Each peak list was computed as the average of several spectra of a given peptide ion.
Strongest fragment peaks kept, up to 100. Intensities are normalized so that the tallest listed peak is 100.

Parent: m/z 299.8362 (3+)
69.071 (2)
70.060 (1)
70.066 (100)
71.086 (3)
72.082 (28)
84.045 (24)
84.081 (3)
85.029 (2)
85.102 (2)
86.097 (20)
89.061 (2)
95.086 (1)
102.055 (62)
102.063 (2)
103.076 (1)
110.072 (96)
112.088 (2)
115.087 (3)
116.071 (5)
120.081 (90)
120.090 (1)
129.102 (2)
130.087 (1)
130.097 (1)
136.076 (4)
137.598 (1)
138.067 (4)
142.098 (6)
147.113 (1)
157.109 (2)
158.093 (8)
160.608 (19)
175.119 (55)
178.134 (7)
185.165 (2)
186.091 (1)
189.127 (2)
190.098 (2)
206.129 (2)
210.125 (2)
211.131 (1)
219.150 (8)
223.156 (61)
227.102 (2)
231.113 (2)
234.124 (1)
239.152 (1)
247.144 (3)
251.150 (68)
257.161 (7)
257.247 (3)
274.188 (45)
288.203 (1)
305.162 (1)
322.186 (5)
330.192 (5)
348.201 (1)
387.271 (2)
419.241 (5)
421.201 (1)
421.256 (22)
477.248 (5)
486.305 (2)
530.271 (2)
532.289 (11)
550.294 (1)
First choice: HIPEFVR, near certain
Modified residues: none
Monoisotopic mass: 896.4868 Da
Explained intensity: 87%
Residues whose order the peaks leave open: H1-I2
Fragment assignments: 70.066 immonium P, 110.072 immonium H, 120.081 immonium F, 251.150 b2, 102.055 immonium E, 223.156 a2, 175.119 y1, 274.188 y2, 72.082 immonium V, 84.045 immonium E-H2O, 421.256 y3, 86.097 immonium L/I, 532.289 y4-H2O, 158.093 y1-NH3, 219.150 internal-FV-CO, 257.161 y2-NH3, 330.192 b3-H2O, 477.248 b4, 247.144 internal-FV, 112.088 immonium R-NH3, 157.109 y1-H2O, 227.102 internal-PE, 211.131 y3^2, 550.294 y4, 348.201 b3, 137.598 y2^2

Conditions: The sample was taken from Escherichia coli. Fragmentation was done with HCD.